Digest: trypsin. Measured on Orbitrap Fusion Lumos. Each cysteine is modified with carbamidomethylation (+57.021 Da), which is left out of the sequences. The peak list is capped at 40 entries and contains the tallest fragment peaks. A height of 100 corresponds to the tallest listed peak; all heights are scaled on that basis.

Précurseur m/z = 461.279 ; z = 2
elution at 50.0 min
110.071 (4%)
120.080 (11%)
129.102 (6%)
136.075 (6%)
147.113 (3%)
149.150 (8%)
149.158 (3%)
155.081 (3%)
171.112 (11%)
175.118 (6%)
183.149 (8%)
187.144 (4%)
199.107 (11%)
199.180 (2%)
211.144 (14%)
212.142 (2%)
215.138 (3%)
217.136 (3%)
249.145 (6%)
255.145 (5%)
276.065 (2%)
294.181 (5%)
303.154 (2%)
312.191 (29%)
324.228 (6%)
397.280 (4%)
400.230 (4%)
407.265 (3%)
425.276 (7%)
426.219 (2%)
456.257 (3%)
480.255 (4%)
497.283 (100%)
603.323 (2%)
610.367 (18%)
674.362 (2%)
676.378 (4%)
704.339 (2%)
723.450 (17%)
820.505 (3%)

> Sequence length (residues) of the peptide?
Number of residues: 9.

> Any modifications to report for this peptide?
No reportable modification.

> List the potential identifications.
TPLLPGAPR
Estimated probability: 0.99
Alternatives: none in contention

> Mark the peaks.
175.12 = y1, 400.23 = y4, 497.28 = y5, 249.15 = y5++, 610.37 = y6, 723.45 = y7, 820.51 = y8, 199.11 = b2, 312.19 = b3, 425.28 = b4, 255.15 = y2-NH3, 480.26 = y5-NH3, 294.18 = b3-H2O, 407.27 = b4-H2O, 171.11 = a2, 397.28 = a4, 155.08 = internal PG, 183.15 = internal PL-CO, 211.14 = internal PL, 324.23 = internal PLL

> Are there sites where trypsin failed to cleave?
Missed sites: 0.

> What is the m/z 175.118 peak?
m/z 175.118: y1, the last residue (R), charge 1+.

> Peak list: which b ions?
b2, b3 and b4.